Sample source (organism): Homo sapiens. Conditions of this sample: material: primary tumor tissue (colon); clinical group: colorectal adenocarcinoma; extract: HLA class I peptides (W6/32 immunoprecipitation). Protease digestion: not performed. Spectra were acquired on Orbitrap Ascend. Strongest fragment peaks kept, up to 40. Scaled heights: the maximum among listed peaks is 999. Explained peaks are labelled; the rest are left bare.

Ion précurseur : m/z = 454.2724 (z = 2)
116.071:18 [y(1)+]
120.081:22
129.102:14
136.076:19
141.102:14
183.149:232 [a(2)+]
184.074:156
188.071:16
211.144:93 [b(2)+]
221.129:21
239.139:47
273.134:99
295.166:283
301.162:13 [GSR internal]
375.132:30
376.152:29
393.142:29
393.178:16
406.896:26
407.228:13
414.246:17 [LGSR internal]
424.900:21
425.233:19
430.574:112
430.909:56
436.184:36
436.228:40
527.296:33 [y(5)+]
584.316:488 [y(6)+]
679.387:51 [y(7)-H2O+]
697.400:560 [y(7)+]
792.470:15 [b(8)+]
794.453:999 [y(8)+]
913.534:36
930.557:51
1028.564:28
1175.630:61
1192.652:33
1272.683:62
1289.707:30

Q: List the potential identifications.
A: LPLGSRPAP
Reliability: 0.99

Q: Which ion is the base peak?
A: The signal at m/z 794.453 corresponds to y(8)+, namely the last 8 residues (PLGSRPAP), charge 1+.

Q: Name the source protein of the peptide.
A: Protein ZNRD2 (ZNRD2, O60232), residues 107 to 115.

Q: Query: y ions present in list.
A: y1, y5, y6, y7 and y8.

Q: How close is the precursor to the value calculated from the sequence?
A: The calculated value is m/z 454.2716, and the resulting error is +1.7 ppm.